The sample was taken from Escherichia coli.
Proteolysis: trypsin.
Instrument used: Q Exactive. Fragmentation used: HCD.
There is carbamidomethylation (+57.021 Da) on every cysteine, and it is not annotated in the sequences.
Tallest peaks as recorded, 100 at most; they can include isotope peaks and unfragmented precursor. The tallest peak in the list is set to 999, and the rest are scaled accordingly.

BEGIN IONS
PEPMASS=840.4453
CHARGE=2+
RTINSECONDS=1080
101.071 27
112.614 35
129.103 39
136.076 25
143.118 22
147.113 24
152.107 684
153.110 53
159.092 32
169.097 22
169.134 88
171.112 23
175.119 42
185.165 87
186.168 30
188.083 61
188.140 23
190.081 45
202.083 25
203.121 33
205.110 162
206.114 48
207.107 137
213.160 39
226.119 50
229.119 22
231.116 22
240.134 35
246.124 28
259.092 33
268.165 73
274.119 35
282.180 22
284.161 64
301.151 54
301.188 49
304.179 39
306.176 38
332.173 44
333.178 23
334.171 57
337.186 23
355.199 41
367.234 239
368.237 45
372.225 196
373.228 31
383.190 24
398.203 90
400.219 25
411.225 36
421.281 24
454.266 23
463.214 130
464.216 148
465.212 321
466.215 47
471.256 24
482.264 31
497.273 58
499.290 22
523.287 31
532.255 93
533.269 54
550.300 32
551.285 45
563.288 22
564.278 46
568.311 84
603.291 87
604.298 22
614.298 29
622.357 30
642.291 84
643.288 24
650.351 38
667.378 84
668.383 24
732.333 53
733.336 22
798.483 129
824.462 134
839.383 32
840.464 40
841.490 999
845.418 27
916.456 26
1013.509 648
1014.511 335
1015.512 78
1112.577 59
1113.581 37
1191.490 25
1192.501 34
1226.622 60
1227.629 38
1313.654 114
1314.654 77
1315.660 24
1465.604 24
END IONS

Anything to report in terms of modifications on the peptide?
Yes, the peptide carries crotonylation on K3.

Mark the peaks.
mz,ion
147.113,y1 +K
372.225,y3 +PQ
532.255,y4 +C
603.291,y5 +A
732.333,y6 +E
845.418,y7 +L
916.456,y8 +A
1013.509,y9 +P
1112.577,y10 +V
1226.622,y11 +N
1313.654,y12 +S
171.112,b2 +VA
367.234,b3 +K(+68.03)
454.266,b4 +S
568.311,b5 +N
667.378,b6 +V
129.103,y1-H2O
355.199,y3-NH3
550.300,b5-H2O
551.285,b5-NH3
650.351,b6-NH3
143.118,a2
268.165,internal-VPA
282.180,internal-PAL
301.151,internal-SNV
398.203,internal-K(+68.03)SN
411.225,internal-PALE
482.264,internal-PALEA
497.273,internal-K(+68.03)SNV
642.291,internal-PALEAC
101.071,imm(Q)
368.237,b3 isotope
373.228,y3 isotope
604.298,y5 isotope
668.383,b6 isotope
733.336,y6 isotope
1014.511,y9 isotope
1015.512,y9 2nd isotope
1113.581,y10 isotope
1227.629,y11 isotope
1314.654,y12 isotope
1315.660,y12 2nd isotope

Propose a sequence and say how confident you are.
  VAK(+68.03)SNVPALEACPQK (confidence 99%)

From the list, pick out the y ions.
y1, y3, y4, y5, y6, y7, y8, y9, y10, y11 and y12.

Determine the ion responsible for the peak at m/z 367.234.
The ion b3 gives the peak at m/z 367.234; it corresponds to the first 3 residues (VAK), charge 1+.